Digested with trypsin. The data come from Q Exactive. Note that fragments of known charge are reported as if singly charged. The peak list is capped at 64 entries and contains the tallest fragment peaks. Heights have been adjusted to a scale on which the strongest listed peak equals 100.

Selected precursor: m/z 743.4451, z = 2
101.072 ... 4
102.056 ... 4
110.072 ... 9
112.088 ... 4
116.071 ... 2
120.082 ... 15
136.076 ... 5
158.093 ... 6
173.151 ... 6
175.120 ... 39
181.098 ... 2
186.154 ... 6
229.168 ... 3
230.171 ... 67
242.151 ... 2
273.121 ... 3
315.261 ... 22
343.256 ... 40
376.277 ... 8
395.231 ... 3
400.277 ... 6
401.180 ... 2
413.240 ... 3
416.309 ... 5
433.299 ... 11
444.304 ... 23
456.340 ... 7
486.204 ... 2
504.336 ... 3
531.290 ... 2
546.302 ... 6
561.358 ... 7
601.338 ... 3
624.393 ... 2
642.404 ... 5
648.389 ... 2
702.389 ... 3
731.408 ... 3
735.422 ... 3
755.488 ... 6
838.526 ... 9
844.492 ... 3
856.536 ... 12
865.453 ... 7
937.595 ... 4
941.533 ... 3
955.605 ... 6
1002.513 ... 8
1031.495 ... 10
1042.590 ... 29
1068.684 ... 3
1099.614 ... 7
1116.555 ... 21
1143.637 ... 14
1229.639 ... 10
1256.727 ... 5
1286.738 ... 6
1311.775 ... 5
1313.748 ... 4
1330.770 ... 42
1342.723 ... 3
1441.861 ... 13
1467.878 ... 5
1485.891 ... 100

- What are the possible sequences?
  [+229.1629]-LTPTLTVLQDR - 0.99

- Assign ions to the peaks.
  precursor 1485.891, intact tag 230.171, b1 343.256, y1 175.120, y9 1042.590, b2 444.304, a1 315.261, y10 1143.637, b6 856.536, b6-H2O 838.526, b5 755.488, y1-NH3 158.093, b7 955.605, b4 642.404, a2 416.309, b10 1311.775, b7-H2O 937.595, Imm-R-NH3 112.088, Imm-Q 101.072, y6 731.408, b8 1068.684, y2-NH3 273.121, TPTL internal 413.240, y7 844.492, y4 531.290, b4-H2O 624.393, y3-NH3 401.180

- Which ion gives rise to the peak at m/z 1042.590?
  m/z 1042.590: y9, the last 9 residues (PTLTVLQDR), charge 1+.

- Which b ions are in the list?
  b1, b2, b4, b5, b6, b7, b8 and b10.